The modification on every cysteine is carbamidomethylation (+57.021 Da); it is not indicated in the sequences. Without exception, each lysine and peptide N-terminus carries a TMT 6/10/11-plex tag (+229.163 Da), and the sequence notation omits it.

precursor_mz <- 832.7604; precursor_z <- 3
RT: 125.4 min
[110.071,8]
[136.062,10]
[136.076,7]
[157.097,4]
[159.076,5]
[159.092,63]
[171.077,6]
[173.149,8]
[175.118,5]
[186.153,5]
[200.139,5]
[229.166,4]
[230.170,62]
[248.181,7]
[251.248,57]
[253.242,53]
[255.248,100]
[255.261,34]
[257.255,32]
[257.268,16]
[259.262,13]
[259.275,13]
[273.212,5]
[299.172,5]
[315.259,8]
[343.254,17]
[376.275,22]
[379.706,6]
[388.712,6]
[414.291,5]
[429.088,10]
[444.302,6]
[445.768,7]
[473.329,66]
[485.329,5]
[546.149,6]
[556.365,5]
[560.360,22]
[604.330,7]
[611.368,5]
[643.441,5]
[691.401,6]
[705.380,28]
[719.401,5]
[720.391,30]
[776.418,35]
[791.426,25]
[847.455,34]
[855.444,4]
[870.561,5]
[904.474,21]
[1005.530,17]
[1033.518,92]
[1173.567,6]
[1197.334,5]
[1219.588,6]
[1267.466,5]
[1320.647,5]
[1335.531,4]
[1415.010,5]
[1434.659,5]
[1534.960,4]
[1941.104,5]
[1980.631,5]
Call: ITCTAAGEWTSANLACSPK - secure
Modified residues: only the fixed ones; Chemical formula: C101[13C]8H176N26[15N]2O34S2; Monoisotopic mass: 2495.2554 Da; Error: +1.6 ppm; Bonds covered: 15 of 18; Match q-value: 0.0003; Protein: Beta-2-glycoprotein 1 (A0A3Q2CTC2); Species: Cyprinodon variegatus; Measured neutral mass: 2495.259 Da; Residues whose order the peaks leave open: S11-L14
Identified fragments: 159.076: int(SA), 159.092: immonium W, 230.170: whole tag, 299.172: int(ANL), 315.259: a1, 343.254: b1, 376.275: y1, 444.302: b2, 473.329: y2, 560.360: y3, 604.330: b3, 705.380: b4, 720.391: y4, 776.418: b5, 791.426: y5, 847.455: b6, 904.474: b7, 1033.518: b8, 1219.588: b9, 1320.647: b10

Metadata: The sample was sourced from Cyprinodon variegatus. Experimental condition: run type: fraction series; material: liver; sex: male; TMT mix: 5 ethinyl estradiol 100 ng/L pools and 5 solvent control (DMSO) pools; time: 7 days exposure. The peptides result from digestion with trypsin. Measurements were performed with LTQ Orbitrap Elite as the instrument.